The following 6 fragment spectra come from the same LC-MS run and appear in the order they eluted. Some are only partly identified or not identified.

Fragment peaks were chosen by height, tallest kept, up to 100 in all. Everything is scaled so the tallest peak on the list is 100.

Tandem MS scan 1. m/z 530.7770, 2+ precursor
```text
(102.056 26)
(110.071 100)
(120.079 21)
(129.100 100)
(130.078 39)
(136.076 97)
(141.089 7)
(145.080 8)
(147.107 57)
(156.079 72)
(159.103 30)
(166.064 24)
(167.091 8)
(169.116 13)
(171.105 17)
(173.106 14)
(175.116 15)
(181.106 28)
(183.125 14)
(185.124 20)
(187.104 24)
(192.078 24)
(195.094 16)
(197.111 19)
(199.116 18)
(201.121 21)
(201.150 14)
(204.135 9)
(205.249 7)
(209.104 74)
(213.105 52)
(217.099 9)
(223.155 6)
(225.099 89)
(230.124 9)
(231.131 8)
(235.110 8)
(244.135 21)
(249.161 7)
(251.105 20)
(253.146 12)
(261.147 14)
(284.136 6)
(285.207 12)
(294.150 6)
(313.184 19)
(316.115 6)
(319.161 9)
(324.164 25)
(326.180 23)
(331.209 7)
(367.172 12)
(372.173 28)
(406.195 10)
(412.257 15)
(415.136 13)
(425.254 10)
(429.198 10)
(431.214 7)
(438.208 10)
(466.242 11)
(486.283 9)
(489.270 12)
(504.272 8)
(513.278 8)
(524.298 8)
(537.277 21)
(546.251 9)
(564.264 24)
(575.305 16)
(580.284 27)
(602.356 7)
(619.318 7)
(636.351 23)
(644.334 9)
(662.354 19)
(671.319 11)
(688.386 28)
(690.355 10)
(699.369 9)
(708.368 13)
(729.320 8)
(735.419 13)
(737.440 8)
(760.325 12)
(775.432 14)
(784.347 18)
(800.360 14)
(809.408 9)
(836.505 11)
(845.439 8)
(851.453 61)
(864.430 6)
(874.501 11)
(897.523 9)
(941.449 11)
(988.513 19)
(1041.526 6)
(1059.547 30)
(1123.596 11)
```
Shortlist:
  AHYLADELK at M+1 (prob. 95%)
Chemical formula: C48H74N12O15; Precursor neutral mass: 1059.539 Da (M+1 peak)
Assignments: 102.056 imm(E); 110.071 imm(H); 136.076 imm(Y); 181.106 a2; 209.104 b2; 316.115 int(ADE); 429.198 int(LADE); 504.272 y4; 575.305 y5; 671.319 b6; 688.386 y6; 800.360 b7; 851.453 y7; 988.513 y8; 1059.547 p

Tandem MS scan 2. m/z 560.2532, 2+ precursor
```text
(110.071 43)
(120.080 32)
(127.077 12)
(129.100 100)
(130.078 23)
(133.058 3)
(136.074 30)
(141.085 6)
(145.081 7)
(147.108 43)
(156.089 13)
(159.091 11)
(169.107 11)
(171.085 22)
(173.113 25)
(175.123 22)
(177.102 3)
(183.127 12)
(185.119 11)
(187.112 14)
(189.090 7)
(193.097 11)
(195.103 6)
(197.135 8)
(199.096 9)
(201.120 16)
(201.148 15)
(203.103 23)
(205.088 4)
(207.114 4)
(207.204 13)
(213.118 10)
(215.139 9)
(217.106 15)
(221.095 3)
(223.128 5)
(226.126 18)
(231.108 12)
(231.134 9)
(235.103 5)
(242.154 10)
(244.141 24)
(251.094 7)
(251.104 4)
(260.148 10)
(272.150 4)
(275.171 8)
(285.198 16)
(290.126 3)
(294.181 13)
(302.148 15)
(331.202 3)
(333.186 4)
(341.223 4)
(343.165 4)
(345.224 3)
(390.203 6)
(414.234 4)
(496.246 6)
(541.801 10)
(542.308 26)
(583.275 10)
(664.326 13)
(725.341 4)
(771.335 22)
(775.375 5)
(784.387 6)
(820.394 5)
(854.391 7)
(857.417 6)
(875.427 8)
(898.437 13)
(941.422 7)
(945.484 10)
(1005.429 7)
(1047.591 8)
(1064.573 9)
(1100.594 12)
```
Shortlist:
  LSM[+15.9949]GMSSDFK at M+1 (prob. 50%)
Precursor neutral mass: 1118.492 Da (M+1 peak)
Assignments: 120.080 imm(F); 201.120 b2; 294.181 y2; 496.246 y4; 583.275 y5; 771.335 y7

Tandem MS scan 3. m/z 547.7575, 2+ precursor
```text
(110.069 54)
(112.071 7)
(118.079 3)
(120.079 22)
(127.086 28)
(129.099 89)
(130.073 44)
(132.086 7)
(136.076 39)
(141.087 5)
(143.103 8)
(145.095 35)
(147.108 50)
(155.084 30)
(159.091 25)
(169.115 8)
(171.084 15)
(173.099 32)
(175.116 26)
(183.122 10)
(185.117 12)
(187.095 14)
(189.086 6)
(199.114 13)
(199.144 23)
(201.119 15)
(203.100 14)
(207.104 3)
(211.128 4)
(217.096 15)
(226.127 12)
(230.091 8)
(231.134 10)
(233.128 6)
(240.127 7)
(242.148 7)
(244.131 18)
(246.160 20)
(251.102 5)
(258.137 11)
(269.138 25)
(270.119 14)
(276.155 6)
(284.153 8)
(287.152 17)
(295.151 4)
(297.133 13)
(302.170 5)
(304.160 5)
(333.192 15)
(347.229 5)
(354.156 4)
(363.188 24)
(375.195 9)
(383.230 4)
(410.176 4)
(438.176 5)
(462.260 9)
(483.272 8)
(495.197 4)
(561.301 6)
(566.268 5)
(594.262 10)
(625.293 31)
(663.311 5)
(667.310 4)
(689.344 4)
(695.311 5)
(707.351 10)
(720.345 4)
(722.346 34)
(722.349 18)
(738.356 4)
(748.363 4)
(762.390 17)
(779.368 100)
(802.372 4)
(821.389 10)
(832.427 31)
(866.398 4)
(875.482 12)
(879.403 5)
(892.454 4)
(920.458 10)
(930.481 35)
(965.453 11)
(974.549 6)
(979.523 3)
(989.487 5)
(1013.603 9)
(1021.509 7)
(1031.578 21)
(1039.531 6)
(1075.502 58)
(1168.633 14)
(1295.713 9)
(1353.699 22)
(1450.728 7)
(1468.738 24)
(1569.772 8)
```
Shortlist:
  QWGPSYEAR at M+1 (prob. 99%)
Chemical formula: C49H68N14O15; Precursor neutral mass: 1093.500 Da (M+1 peak)
Assignments: 136.076 imm(Y); 159.091 imm(W); 175.116 y1; 246.160 y2; 287.152 a2; 297.133 b2-18; 354.156 b3-18; 375.195 y3; 625.293 y5; 722.346 y6; 779.368 y7; 965.453 y8

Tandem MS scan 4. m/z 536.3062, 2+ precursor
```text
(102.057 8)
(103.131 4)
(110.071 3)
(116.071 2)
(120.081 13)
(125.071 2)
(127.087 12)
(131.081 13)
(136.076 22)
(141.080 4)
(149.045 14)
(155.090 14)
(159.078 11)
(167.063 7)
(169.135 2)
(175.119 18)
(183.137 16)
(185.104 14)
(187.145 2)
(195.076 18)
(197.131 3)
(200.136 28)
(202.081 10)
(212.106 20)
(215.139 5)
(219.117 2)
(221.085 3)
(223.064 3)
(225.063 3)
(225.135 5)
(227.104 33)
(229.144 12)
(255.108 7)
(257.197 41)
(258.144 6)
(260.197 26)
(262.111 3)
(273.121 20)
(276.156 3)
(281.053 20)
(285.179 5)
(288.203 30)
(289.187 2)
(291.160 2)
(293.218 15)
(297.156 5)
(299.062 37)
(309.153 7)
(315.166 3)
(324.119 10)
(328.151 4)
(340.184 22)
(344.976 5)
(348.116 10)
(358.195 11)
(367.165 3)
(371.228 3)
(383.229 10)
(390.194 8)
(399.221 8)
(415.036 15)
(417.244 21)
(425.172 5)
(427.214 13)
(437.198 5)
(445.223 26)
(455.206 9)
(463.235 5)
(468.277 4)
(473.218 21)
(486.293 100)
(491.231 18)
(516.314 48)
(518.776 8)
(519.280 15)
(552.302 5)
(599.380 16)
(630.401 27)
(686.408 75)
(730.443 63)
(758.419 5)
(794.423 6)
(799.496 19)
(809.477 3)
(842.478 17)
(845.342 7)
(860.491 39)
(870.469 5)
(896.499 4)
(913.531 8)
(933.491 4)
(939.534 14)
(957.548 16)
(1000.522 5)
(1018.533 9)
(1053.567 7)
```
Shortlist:
  ASNISIPEIK (prob. 99%)
Chemical formula: C47H82N12O16; Error: +0.6 ppm; Precursor neutral mass: 1070.598 Da; Termini: one end was not made by the enzyme
Assignments: 102.057 imm(E); 131.081 a2; 159.078 b2; 255.108 b3-18; 260.197 y2; 273.121 b3; 297.156 int(SNI-18); 315.166 int(SNI); 371.228 y3-18; 468.277 y4-18; 486.293 y4; 599.380 y5; 686.408 y6; 799.496 y7; 896.499 y8-17; 913.531 y8

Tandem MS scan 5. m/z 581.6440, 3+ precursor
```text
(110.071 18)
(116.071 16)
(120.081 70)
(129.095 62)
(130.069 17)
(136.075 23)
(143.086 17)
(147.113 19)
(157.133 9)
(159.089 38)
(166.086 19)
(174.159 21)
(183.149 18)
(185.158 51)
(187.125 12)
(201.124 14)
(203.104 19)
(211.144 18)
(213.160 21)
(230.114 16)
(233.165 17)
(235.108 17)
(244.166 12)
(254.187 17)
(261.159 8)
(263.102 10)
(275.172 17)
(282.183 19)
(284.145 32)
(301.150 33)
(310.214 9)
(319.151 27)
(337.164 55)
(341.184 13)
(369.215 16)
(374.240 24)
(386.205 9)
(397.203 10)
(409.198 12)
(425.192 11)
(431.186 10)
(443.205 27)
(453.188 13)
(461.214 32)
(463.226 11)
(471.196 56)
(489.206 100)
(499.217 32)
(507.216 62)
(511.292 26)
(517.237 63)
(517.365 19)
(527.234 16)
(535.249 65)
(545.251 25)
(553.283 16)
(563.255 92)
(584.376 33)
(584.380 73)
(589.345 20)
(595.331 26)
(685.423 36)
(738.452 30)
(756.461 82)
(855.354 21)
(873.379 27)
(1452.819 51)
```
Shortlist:
  TNGLWDDAIATPIVQK at M+1 (prob. 99%)
Chemical formula: C78H124N20O25; Precursor neutral mass: 1741.910 Da (M+1 peak)
Assignments: 147.113 y1; 244.166 y4^2; 275.172 y2; 374.240 y3; 386.205 b4; 584.376 y5; 685.423 y6; 738.452 y7-18; 756.461 y7; 873.379 b8

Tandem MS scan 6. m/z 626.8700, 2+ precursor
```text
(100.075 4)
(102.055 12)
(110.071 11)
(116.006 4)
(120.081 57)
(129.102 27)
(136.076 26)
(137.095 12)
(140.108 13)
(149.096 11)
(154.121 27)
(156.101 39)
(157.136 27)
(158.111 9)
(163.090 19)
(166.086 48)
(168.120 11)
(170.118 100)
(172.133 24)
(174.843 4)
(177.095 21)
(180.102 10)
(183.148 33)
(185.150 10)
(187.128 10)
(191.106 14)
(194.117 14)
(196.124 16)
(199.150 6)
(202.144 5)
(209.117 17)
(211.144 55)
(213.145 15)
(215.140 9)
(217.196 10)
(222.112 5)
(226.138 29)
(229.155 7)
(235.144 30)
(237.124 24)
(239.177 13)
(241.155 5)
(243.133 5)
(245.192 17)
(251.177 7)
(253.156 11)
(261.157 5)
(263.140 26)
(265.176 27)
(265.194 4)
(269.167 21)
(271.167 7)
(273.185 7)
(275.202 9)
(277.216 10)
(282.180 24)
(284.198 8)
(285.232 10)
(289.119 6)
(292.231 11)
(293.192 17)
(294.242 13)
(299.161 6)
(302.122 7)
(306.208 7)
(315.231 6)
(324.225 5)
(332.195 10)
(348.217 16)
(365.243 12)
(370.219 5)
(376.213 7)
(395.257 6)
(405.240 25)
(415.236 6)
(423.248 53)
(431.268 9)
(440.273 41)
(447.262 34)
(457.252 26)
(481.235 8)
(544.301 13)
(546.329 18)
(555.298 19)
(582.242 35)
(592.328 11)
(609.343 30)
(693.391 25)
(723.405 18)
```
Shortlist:
  YVVLAFIPLAF (prob. 80%)
Precursor neutral mass: 1251.725 Da
Assignments: 120.081 imm(F); 136.076 imm(Y); 166.086 y1; 235.144 a2; 237.124 y2; 263.140 b2; 332.195 y3-18; 447.262 y4; 546.329 b5; 693.391 b6

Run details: Peptides were produced with trypsin as the protease.